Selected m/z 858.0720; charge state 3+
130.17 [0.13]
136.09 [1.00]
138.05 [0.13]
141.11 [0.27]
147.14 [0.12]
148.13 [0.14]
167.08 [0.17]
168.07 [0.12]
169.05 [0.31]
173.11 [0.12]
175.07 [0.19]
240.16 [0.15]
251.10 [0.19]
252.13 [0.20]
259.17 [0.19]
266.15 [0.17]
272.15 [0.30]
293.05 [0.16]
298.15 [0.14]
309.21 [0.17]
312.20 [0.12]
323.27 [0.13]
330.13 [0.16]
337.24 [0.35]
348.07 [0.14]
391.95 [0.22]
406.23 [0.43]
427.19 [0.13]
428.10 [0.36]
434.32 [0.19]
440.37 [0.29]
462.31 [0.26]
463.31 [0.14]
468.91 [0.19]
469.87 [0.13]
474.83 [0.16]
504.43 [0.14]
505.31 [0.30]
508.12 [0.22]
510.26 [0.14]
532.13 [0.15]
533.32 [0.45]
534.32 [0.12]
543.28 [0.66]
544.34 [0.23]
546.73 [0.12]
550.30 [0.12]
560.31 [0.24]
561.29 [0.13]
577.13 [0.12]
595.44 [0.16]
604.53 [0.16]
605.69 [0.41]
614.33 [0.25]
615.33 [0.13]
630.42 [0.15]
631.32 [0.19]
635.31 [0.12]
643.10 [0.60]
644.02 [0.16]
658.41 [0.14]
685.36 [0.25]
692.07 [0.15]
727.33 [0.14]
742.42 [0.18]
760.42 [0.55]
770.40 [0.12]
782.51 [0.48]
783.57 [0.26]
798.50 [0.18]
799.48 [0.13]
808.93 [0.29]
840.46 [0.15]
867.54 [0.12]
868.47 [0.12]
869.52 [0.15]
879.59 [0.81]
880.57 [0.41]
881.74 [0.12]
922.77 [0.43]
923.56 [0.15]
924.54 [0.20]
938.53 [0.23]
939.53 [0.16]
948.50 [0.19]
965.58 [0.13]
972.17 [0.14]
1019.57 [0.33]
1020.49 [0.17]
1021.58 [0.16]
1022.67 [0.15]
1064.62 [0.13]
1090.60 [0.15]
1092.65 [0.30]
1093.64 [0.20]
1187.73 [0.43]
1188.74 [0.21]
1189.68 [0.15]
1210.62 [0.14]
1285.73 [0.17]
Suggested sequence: APPGPLPPAAS[Phospho]PGPPAAS[Phospho]PPAAPSSPR (confidence 0.99)
Calculated mass: 2571.1924 Da | Mass error: +0.7 ppm | From protein: Potassium/sodium hyperpolarization-activated cyclic nucleotide-gated channel 2 (Hcn2, O88703) | Precursor neutral mass: 2571.194 Da | Order taken from the database: A1-P2, P5-L6, S11-G13, P14-S18, P23-S25
What each peak is: y9 (879.59); y5 (543.28); y13^2+ or y14-H3PO4^2+ (643.10); y8 (782.51); b6 (533.32); y9 isotope (880.57); y11-H3PO4 (1019.57); b2 (169.05); b13-H3PO4 (1092.65); y2 (272.15); a6 (505.31); y9^2+ (440.37); a2 (141.11); y8 isotope (783.57); y7 (685.36); y6 (614.33); b11-H3PO4 (938.53); y5 isotope (544.34); b13-H3PO4 isotope (1093.64); y1 (175.07); y10-H3PO4 (948.50); b9 or b18-H3PO4^2+ (798.50); b3 (266.15); b14-H3PO4^2+ (595.44); b11-H3PO4 isotope (939.53); b10 (869.52); b7 (630.42); y14^2+ (692.07); y12-H3PO4 (1090.60); y20^2+ (972.17); b8 (727.33); b4 (323.27); y6 isotope (615.33); b6 isotope (534.32)

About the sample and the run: The sample material stems from Mus musculus. Mass spectrometer used: Orbitrap Fusion Lumos. Fragments were measured at unit resolution, so match them within 0.5 m/z.